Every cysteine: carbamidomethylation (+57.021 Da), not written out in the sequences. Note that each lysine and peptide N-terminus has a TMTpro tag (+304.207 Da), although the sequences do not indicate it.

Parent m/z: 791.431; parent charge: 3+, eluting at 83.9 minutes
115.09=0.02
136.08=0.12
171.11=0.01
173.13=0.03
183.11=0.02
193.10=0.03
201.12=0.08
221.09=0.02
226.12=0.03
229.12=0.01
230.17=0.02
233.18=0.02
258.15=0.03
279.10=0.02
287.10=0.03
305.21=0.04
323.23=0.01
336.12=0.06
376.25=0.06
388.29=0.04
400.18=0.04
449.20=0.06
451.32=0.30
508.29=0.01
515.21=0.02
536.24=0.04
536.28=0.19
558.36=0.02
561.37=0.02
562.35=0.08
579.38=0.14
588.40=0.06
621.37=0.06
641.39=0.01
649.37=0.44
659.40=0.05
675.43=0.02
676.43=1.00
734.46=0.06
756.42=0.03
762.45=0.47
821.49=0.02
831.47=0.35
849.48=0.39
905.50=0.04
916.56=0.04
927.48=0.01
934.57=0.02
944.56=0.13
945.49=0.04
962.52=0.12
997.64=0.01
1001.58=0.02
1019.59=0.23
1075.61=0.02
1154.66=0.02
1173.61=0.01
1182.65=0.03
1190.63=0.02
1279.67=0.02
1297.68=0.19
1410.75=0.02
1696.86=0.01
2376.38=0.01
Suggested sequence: ACLISLGYDIGNDPQK
Probability: 99%
Mods: only the fixed ones; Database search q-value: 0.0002; Protein: Actinin, alpha 1 (Actn1, Q6T487); Species: Rattus norvegicus; Precursor neutral mass: 2371.271 Da
Fragment ions: 676.43 (y3), 762.45 (b4), 649.37 (b3), 849.48 (b5), 831.47 (b5-18), 451.32 (y1), 1019.59 (b7), 1297.68 (b9), 536.28 (b2), 579.38 (y2), 944.56 (b6-18), 136.08 (Y immonium), 962.52 (y6), 201.12 (int IS), 562.35 (y2-17), 336.12 (int GYD), 734.46 (a4), 376.25 (b1), 449.20 (int LGYD), 621.37 (a3), 659.40 (y3-17), 945.49 (y6-17), 905.50 (y5), 305.21 (whole tag), 400.18 (int DIGN), 173.13 (int IS-28), 1182.65 (b8), 226.12 (int PQ), 258.15 (int SLG), 193.10 (int GY-28), 287.10 (int GND), 1075.61 (y7), 561.37 (y2-18), 279.10 (int YD), 183.11 (int IS-18), 1190.63 (y8), 221.09 (int GY), 1154.66 (a8), 821.49 (a5), 1410.75 (b10), 1279.67 (b9-18), 1001.58 (b7-18), 171.11 (int LG), 1696.86 (b13), 229.12 (int DI), 508.29 (a2), 1173.61 (y8-17)

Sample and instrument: Origin (species): Rattus norvegicus. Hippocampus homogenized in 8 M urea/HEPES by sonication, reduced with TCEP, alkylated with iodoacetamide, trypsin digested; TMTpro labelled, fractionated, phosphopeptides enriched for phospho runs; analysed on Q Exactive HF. Sample conditions: material: hippocampus; time: aged (70 weeks old at start); tmt mix: ethanol gavage and water gavage rats; fraction: 9. The digest was prepared with trypsin. The instrument used was Q Exactive HF.